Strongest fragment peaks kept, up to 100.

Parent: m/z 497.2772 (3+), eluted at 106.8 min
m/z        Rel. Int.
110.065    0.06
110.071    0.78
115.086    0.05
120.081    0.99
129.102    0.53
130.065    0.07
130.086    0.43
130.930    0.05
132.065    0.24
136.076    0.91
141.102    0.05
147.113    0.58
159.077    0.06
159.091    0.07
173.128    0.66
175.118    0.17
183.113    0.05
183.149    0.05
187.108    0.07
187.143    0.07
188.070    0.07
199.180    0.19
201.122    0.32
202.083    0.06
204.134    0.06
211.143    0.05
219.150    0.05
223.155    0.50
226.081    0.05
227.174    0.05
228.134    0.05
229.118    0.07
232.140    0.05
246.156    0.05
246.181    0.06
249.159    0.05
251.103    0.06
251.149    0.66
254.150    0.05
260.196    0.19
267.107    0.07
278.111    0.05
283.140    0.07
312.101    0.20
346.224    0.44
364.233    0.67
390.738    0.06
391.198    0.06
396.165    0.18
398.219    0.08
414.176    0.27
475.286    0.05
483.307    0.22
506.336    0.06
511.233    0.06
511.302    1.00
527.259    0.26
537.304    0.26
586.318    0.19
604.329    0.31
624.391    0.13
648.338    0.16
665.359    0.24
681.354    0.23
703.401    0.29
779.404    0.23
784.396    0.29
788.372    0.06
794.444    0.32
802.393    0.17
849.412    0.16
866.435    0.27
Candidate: HIIFLSNQNYLK, 99%
Bond coverage: 9 of 11
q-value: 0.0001
Peaks accounted for: b4+ (511.302) | imm F (120.081) | imm Y (136.076) | imm H (110.071) | b3+ (364.233) | b2+ (251.149) | int(LS-CO) (173.128) | y1+ (147.113) | y1-H2O+ (129.102) | a2+ (223.155) | b3-H2O+ (346.224) | y1-NH3+ (130.086) | int(LS) (201.122) | y7+ (866.435) | y4+ (537.304) | y5+ (665.359) | y6+ (779.404) | a4+ (483.307) | int(II-CO) (199.180) | y2+ (260.196) | y7-NH3+ (849.412) | y5-NH3+ (648.338) | b5+ (624.391) | int(NYL) (391.198) | int(SN) (202.083) | int(LS-H2O) (183.113) | int(NY) (278.111) | int(II) (227.174)

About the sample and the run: Organism of origin: Saccharomyces cerevisiae. Conditions of this sample: material: whole cell lysate, affinity pulldown eluate; medium: YPD; time: mid-exponential phase. Cleavage enzyme: trypsin. MS instrument: Q Exactive.